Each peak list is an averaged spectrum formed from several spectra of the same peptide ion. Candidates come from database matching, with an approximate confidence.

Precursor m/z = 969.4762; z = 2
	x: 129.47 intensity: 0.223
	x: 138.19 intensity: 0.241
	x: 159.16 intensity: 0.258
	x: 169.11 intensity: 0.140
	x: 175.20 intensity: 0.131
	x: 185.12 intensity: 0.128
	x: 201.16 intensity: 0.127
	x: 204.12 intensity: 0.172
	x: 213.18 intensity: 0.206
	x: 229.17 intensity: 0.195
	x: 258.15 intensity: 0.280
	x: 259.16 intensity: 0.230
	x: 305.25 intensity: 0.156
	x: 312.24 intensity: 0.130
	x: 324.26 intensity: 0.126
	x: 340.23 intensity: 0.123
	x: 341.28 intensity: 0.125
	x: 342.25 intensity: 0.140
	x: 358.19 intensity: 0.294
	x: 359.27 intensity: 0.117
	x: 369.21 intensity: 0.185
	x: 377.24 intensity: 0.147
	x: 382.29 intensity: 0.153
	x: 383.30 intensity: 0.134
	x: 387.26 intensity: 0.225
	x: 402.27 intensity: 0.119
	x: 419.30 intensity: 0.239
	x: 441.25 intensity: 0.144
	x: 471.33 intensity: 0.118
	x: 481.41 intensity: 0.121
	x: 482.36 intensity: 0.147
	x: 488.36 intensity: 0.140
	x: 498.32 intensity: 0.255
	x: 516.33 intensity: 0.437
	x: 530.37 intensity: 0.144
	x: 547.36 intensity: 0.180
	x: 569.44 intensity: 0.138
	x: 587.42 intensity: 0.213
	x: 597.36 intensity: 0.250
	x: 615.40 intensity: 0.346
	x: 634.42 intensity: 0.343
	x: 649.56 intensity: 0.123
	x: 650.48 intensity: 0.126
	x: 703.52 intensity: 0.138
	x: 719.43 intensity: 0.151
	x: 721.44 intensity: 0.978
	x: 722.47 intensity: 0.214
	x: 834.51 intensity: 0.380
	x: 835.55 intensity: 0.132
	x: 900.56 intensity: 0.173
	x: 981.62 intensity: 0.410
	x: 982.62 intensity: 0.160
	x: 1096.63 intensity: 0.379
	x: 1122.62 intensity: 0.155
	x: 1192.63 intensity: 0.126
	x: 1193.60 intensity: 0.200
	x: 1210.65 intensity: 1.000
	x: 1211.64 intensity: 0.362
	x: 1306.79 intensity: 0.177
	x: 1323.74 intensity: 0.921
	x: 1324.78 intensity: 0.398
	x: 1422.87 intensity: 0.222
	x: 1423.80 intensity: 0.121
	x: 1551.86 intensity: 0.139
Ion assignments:
  159.16 b2
  258.15 b3
  305.25 y3
  369.21 b4-H2O
  387.26 b4
  402.27 y4-NH3
  419.30 y4
  488.36 a5
  498.32 b5-H2O
  516.33 b5
  530.37 y5-NH3
  547.36 y5
  587.42 a6
  597.36 b6-H2O
  615.40 b6
  634.42 y6
  721.44 y7
  722.47 y7 iso1
  834.51 y8
  835.55 y8 iso1
  981.62 y9
  982.62 y9 iso1
  1096.63 y10
  1192.63 y11-H2O
  1193.60 y11-NH3
  1210.65 y11
  1211.64 y11 iso1
  1323.74 y12
  1324.78 y12 iso1
  1422.87 y13
  1423.80 y13 iso1
  1551.86 y14
Best candidate: TGVEEVINDFISSQNGTK, confident, 99%
Formula: C82H132N22O32
Monoisotopic mass: 1936.9378 Da
Explained intensity: 66%
Order taken from the database: T1-G2, G16-K18

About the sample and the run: Sample from Zea mays. The experiment used HCD for fragmentation. Fragment masses are of low resolution, good to about 0.5 m/z.